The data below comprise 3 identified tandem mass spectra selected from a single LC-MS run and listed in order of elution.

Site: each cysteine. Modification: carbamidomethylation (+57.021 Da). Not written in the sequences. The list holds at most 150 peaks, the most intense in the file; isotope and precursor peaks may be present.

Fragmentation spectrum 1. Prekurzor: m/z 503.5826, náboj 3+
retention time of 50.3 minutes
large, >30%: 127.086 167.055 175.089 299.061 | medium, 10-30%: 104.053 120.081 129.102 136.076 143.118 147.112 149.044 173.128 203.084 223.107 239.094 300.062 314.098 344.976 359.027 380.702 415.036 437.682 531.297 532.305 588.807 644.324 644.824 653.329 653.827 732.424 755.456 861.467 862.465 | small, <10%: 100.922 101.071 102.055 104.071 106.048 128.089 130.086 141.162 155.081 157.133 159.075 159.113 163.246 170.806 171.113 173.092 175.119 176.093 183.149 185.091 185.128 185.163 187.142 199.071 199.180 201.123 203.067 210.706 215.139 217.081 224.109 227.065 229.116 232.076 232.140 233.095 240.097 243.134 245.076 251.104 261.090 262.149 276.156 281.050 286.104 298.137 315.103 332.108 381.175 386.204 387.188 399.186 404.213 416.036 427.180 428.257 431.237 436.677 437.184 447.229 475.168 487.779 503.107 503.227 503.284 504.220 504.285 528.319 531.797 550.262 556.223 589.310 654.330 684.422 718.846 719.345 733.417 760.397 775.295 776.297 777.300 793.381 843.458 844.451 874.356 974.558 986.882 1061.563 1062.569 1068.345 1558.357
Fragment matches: 147.112 -> y1 +K, 276.156 -> y2 +E, 404.213 -> y3 +Q, 732.424 -> y6 +SLK, 861.467 -> y7 +E, 431.237 -> y7^2, 974.558 -> y8 +I, 487.779 -> y8^2, 531.297 -> y9^2 +S, 588.807 -> y10^2 +D, 653.329 -> y11^2 +E, 718.846 -> y12^2 +M, 203.084 -> b2 +AM, 129.102 -> y1-H2O, 130.086 -> y1-NH3, 386.204 -> y3-H2O, 387.188 -> y3-NH3, 843.458 -> y7-H2O, 644.324 -> y11-H2O^2, 175.089 -> a2, 314.098 -> int EDS-H2O, 332.108 -> int EDS, 101.071 -> immonium Q, 102.055 -> immonium E, 104.053 -> immonium M, 176.093 -> a2 isotope, 315.103 -> int EDS-H2O isotope, 531.797 -> y9^2 isotope, 589.310 -> y10^2 isotope, 644.824 -> y11-H2O^2 isotope, 653.827 -> y11^2 isotope, 654.330 -> y11^2 2nd isotope, 719.345 -> y12^2 isotope, 862.465 -> y7 isotope
Possible peptides:
* AMEDSIESLKQEK picked at isotope +1 [99%]
Theoretical neutral mass: 1506.7236 Da
Backbone bonds with an ion: 10 of 12
Stretches of unproven order: S8-K10

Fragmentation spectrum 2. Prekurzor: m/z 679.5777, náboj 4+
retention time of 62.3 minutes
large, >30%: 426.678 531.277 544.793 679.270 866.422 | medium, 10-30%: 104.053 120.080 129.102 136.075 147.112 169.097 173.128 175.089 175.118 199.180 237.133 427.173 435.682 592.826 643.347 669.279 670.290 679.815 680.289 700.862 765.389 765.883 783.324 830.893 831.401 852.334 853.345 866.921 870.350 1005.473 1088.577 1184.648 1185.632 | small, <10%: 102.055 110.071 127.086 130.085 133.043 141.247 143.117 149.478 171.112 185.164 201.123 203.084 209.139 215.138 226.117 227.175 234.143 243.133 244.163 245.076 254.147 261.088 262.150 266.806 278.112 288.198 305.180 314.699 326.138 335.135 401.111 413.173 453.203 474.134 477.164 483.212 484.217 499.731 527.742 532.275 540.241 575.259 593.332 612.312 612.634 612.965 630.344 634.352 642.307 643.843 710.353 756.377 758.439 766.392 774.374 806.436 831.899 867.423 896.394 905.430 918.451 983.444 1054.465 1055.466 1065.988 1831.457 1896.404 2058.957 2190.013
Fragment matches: 147.112 -> y1 +K, 234.143 -> y2 +S, 305.180 -> y3 +A, 531.277 -> y5 +PE, 630.344 -> y6 +V, 758.439 -> y7 +K, 1184.648 -> y11, 592.826 -> y11^2, 643.347 -> y12^2 +T, 700.862 -> y13^2 +D, 765.389 -> y14^2 +E, 830.893 -> y15^2 +M, 866.422 -> y16^2 +A, 237.133 -> b2 +HV, 453.203 -> b4 +SE, 540.241 -> b5 +S, 669.279 -> b6 +E, 783.324 -> b7 +N, 870.350 -> b8 +S, 435.682 -> b8^2, 983.444 -> b9 +L, 1054.465 -> b10 +A, 527.742 -> b10^2, 129.102 -> y1-H2O, 130.085 -> y1-NH3, 634.352 -> y12-H2O^2, 756.377 -> y14-H2O^2, 326.138 -> b6-H2O^2, 852.334 -> b8-H2O, 426.678 -> b8-H2O^2, 427.173 -> b8-NH3^2, 483.212 -> b9-H2O^2, 209.139 -> a2, 905.430 -> precursor^3, 173.128 -> int SL-CO, 175.089 -> int AM-CO, 201.123 -> int SL, 203.084 -> int AM, 245.076 -> int ED, 261.088 -> int ME, 477.164 -> int MEDT, 102.055 -> immonium E, 104.053 -> immonium M, 110.071 -> immonium H, 532.275 -> y5 isotope, 593.332 -> y11^2 isotope, 643.843 -> y12^2 isotope, 831.401 -> y15^2 isotope, 831.899 -> y15^2 2nd isotope, 866.921 -> y16^2 isotope, 867.423 -> y16^2 2nd isotope, 1055.466 -> b10 isotope
Possible peptides:
* HVSESENSLAMEDTPTEVKVPEASK picked at isotope +1 [99%]
Theoretical neutral mass: 2713.2753 Da
Backbone bonds with an ion: 18 of 24
Stretches of unproven order: H1-V2, S3-E4, P15-V18, P21-E22

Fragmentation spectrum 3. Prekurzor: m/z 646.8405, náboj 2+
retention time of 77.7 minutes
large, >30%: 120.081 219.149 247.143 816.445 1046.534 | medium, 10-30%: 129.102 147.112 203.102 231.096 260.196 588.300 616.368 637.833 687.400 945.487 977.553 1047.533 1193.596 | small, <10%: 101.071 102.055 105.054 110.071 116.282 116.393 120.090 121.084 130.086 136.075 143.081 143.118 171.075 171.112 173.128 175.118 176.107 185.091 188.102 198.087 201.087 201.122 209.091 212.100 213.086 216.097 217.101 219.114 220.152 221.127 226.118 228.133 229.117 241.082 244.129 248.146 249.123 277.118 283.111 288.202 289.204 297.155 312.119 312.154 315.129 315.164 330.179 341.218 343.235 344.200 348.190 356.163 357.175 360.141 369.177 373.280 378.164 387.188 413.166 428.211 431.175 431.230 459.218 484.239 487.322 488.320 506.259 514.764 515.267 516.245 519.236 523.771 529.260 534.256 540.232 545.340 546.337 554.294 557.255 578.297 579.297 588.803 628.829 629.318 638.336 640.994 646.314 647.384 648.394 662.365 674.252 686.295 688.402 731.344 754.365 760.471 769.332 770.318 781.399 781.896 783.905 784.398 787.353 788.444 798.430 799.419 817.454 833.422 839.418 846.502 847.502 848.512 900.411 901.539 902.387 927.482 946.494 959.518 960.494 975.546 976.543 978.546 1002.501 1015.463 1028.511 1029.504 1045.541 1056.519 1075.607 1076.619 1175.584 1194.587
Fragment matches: 147.112 -> y1 +K, 260.196 -> y2 +L, 373.280 -> y3 +L, 487.322 -> y4 +N, 616.368 -> y5 +E, 687.400 -> y6 +A, 816.445 -> y7 +Q(+0.98), 945.487 -> y8 +E, 1046.534 -> y9 +T, 523.771 -> y9^2, 1193.596 -> y10 +F, 247.143 -> b2 +VF, 348.190 -> b3 +T, 129.102 -> y1-H2O, 130.086 -> y1-NH3, 798.430 -> y7-H2O, 799.419 -> y7-NH3, 927.482 -> y8-H2O, 514.764 -> y9-H2O^2, 1175.584 -> y10-H2O, 588.300 -> y10-H2O^2, 330.179 -> b3-H2O, 459.218 -> b4-H2O, 902.387 -> b8-H2O, 1015.463 -> b9-H2O, 219.149 -> a2, 637.833 -> precursor-H2O^2, 201.087 -> int Q(+0.98)A, 203.102 -> int TE-CO, 213.086 -> int TE-H2O, 221.127 -> int FT-CO, 228.133 -> int NL, 231.096 -> int TE, 249.123 -> int FT, 315.129 -> int AEN, 341.218 -> int NLL, 357.175 -> int ENL, 360.141 -> int TEQ(+0.98), 378.164 -> int FTE, 428.211 -> int AENL, 431.175 -> int TEQ(+0.98)A, 102.055 -> immonium E, 120.081 -> immonium F, 121.084 -> immonium F isotope, 220.152 -> a2 isotope, 248.146 -> b2 isotope, 515.267 -> y9-H2O^2 isotope, 588.803 -> y10-H2O^2 isotope, 638.336 -> precursor-H2O^2 isotope, 688.402 -> y6 isotope, 817.454 -> y7 isotope, 946.494 -> y8 isotope, 1047.533 -> y9 isotope
Possible peptides:
* VFTEQ(+0.98)AENLLK [99%]
Theoretical neutral mass: 1291.6660 Da
Mass error: +0.4 ppm
Backbone bonds with an ion: 10 of 10
Stretches of unproven order: none

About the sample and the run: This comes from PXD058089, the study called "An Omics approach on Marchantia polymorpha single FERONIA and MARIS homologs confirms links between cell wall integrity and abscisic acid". Species of origin: Marchantia polymorpha. Recorded for this sample: run type: fraction series; material: thallus with rhizoids; pooled conditions: Tak-1, Tak-2, Mpfer-1, Mpmri-1; extract: strong cation exchange fractionation; fraction: SCX fraction 6. Protease used: trypsin. Mass spectrometer Q Exactive Plus, fragmentation HCD.